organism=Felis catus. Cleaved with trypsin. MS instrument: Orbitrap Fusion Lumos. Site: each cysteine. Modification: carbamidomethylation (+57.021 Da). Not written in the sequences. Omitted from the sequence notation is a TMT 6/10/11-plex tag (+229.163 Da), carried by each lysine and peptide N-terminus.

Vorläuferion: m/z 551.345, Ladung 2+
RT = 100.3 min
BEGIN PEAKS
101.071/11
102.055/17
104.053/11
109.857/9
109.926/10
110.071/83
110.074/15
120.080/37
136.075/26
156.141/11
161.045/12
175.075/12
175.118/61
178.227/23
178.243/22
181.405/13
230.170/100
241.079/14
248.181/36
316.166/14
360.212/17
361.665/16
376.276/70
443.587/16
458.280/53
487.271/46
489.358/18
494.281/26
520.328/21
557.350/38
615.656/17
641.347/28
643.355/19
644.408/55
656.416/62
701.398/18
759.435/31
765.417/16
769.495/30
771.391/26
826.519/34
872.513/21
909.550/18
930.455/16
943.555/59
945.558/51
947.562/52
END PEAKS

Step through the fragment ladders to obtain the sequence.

The precursor ion (m/z 551.345, charge 2+) has a neutral mass of 1100.675 Da.

y ions, from the C-terminus, starting at water plus a proton (19.018):
y1 175.118: +156.100 = R
y? 644.408: +469.290 = a gap (residues unknown)
y? 759.435: +115.027 = D
Spacing between the final y ion and MH+: 342.25 = L/I with the terminal +229.16

b ladder, starting at 1.007 for a proton, read from the N-terminus:
b2 458.280: +457.273 = a gap, perhaps D + L/I, or E + V, or M + P, after taking off the terminal +229.16
b3 557.350: +99.070 = V
b4 656.416: +99.066 = V
b5 769.495: +113.079 = L/I
b6 826.519: +57.024 = G
MH+ minus water minus the last b ion: 257.15 = a gap, perhaps R + T

Across the two ladders, b 826.519 to the complement of y 175.118: 101.05 = T

Peptide match LDVVLGTR; calc. mass 1100.676 Da. Telling L from I takes more than these masses.

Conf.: 99%
Assignments:
230.17	cleaved tag
656.42	b4
175.12	y1
644.41	y6
458.28	b2
557.35	b3
826.52	b6
759.44	y7
769.50	b5
909.55	b7-H2O